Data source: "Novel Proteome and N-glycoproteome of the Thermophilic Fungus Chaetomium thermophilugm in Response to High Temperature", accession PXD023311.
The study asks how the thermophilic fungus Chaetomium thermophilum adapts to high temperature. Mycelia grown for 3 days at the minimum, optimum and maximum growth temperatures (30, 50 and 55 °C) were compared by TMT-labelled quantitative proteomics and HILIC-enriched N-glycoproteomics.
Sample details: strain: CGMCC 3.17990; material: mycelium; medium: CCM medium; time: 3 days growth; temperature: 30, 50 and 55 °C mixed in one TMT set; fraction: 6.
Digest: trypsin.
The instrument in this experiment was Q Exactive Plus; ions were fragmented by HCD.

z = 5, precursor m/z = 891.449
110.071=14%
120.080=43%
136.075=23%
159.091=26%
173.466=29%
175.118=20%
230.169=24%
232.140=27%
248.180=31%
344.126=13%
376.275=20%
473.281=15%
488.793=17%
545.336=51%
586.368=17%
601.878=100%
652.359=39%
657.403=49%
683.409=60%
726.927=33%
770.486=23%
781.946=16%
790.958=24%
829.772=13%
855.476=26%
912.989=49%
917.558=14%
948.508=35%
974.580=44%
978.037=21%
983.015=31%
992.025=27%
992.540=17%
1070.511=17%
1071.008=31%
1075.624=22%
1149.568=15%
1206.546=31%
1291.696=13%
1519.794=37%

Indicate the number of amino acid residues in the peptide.
Length: 36 residues.

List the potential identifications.
  (+229.16)-K(+229.16)SNTSILYSQEDASMDSLETFQPMDTTGFIAIQGIR - firm, 99%

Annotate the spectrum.
601.878 b7++, 683.409 b8++, 545.336 b6++, 657.403 y6, 912.989 b12++, 974.580 y9, 120.080 imm F, 1519.794 y14, 948.508 b13++, 726.927 b9++, 983.015 b14-H2O++, 992.025 b14++, 855.476 b11++, 790.958 b10++, 230.169 cleaved tag, 770.486 y7, 136.075 imm Y, 1075.624 y10, 175.118 y1, 586.368 y5, 488.793 b5++, 781.946 b10-H2O++, 473.281 y4, 1149.568 b17-H2O++, 917.558 y8, 344.126 internal PMD, 1291.696 y12

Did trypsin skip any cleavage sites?
Count: 1. Location: after K1.

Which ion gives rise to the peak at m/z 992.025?
The ion at m/z 992.025 is b14++, corresponding to the first 14 residues (KSNTSILYSQEDAS), charge 2+.